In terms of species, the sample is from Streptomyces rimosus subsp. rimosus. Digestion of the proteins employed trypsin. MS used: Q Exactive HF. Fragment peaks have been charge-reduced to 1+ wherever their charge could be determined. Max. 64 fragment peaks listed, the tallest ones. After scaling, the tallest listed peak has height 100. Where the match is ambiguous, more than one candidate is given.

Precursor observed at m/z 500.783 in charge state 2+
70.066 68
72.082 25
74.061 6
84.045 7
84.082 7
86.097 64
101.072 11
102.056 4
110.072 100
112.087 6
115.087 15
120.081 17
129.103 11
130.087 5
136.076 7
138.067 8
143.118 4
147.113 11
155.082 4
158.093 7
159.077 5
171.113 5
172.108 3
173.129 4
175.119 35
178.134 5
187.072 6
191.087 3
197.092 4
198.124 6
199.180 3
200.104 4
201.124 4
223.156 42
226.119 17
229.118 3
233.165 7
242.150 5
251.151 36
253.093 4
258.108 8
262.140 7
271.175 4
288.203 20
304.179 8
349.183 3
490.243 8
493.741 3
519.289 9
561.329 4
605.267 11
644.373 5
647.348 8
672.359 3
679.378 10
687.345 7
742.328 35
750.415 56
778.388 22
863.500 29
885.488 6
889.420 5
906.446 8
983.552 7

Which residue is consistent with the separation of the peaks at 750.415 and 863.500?
Peak-to-peak difference 113.085; matches leucine or isoleucine (L/I), residue mass 113.084.

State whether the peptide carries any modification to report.
The answer is no.

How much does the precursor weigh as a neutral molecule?
999.551 Da. Working: subtract the proton mass 1.00728 from the m/z, then multiply by 2.

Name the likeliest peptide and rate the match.
HLAYVELR - 99%

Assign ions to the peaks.
110.072 immonium H
86.097 immonium L/I
750.415 y(6)
223.156 a(2)
251.151 b(2)
175.119 y(1)
863.500 y(7)
72.082 immonium V
288.203 y(2)
679.378 y(5)
304.179 b(3)-H2O
84.045 immonium E-H2O
158.093 y(1)-NH3
136.076 immonium Y
112.087 immonium R-NH3
201.124 internal VE-CO
271.175 y(2)-NH3
102.056 immonium E
229.118 internal VE

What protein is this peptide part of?
DinB superfamily protein (SRIMR7_37165, A0ABY3ZDD3), residues 62 to 69.